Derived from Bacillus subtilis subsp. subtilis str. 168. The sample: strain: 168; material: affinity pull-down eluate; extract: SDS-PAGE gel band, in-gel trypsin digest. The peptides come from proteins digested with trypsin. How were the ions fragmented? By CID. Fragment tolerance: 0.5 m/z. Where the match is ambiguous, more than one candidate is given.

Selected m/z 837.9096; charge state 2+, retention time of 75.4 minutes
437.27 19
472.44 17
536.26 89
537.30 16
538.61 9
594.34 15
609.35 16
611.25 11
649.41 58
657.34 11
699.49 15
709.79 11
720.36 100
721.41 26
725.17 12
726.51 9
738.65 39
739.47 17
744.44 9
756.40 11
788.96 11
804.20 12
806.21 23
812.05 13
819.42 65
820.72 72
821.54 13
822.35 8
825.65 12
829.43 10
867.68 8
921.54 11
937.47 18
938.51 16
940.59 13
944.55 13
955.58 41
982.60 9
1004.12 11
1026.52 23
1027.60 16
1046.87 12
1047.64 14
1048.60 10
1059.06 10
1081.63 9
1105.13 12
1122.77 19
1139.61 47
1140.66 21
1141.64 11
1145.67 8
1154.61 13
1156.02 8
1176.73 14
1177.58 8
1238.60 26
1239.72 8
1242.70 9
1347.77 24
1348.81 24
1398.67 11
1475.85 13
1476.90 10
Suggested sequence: AQGAGNEDIVAIVM[Oxidation]DR [confident]
Mods: oxidation on M14
Monoisotopic mass: 1673.8043 Da
Mass error: +0.2 ppm
Bonds covered: 9 of 15
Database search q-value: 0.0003
Taxon: Bacillus subtilis
Order taken from the database: A1-Q2, G3-A4, G5-N6, D8-I9, M14-R16
Interpreted peaks: 437.27 = y(3); 536.26 = y(4); 537.30 = y(4) iso1; 611.25 = b(7)-NH3; 649.41 = y(5); 720.36 = y(6); 721.41 = y(6) iso1; 738.65 = y(14)++; 819.42 = y(7); 937.47 = b(10)-H2O; 955.58 = b(10); 1026.52 = b(11); 1027.60 = b(11) iso1; 1047.64 = y(9); 1048.60 = y(9) iso1; 1139.61 = b(12); 1140.66 = b(12) iso1; 1176.73 = y(10); 1177.58 = y(10) iso1; 1238.60 = b(13); 1239.72 = b(13) iso1; 1347.77 = y(12); 1348.81 = y(12) iso1; 1475.85 = y(14); 1476.90 = y(14) iso1